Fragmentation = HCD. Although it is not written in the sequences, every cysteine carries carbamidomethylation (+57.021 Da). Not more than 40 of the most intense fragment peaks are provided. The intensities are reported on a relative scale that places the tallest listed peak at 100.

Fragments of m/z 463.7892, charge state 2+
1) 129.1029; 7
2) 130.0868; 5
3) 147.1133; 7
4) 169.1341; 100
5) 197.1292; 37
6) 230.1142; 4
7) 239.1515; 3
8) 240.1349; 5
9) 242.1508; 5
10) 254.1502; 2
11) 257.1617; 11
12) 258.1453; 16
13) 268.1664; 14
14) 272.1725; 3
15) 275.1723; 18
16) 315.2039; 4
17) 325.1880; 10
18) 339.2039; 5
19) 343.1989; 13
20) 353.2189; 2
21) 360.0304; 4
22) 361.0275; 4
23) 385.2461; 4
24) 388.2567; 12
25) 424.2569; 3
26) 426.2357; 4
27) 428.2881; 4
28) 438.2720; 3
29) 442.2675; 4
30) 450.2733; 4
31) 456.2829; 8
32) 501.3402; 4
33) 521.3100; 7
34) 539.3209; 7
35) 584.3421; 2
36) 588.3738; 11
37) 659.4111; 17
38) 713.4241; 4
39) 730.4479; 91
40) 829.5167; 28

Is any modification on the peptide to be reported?
No modification to report.

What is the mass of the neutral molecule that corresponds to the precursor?
The calculation (m/z − 1.00728) × 2 returns 925.564 Da.

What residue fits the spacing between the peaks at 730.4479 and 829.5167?
The separation is 99.0688, consistent with valine (V) at residue mass 99.0684.

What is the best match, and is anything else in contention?
PVAASLIQK (prob. 0.99)

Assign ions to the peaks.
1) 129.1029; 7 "y1-H2O"
2) 130.0868; 5 "y1-NH3"
3) 147.1133; 7 "y1"
4) 169.1341; 100 "a2"
5) 197.1292; 37 "b2"
6) 230.1142; 4 "AAS internal"
7) 239.1515; 3 "?"
8) 240.1349; 5 "?"
9) 242.1508; 5 "IQ internal"
10) 254.1502; 2 "?"
11) 257.1617; 11 "y2-H2O"
12) 258.1453; 16 "y2-NH3"
13) 268.1664; 14 "b3"
14) 272.1725; 3 "?"
15) 275.1723; 18 "y2"
16) 315.2039; 4 "?"
17) 325.1880; 10 "?"
18) 339.2039; 5 "b4"
19) 343.1989; 13 "AASL internal"
20) 353.2189; 2 "?"
21) 360.0304; 4 "?"
22) 361.0275; 4 "?"
23) 385.2461; 4 "ASLI internal"
24) 388.2567; 12 "y3"
25) 424.2569; 3 "?"
26) 426.2357; 4 "b5"
27) 428.2881; 4 "?"
28) 438.2720; 3 "?"
29) 442.2675; 4 "SLIQ internal"
30) 450.2733; 4 "?"
31) 456.2829; 8 "?"
32) 501.3402; 4 "y4"
33) 521.3100; 7 "b6-H2O"
34) 539.3209; 7 "b6"
35) 584.3421; 2 "?"
36) 588.3738; 11 "y5"
37) 659.4111; 17 "y6"
38) 713.4241; 4 "y7-NH3"
39) 730.4479; 91 "y7"
40) 829.5167; 28 "y8"

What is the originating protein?
Serine/threonine-protein kinase PLK1 (PLK1, P53350), residues 276 to 284.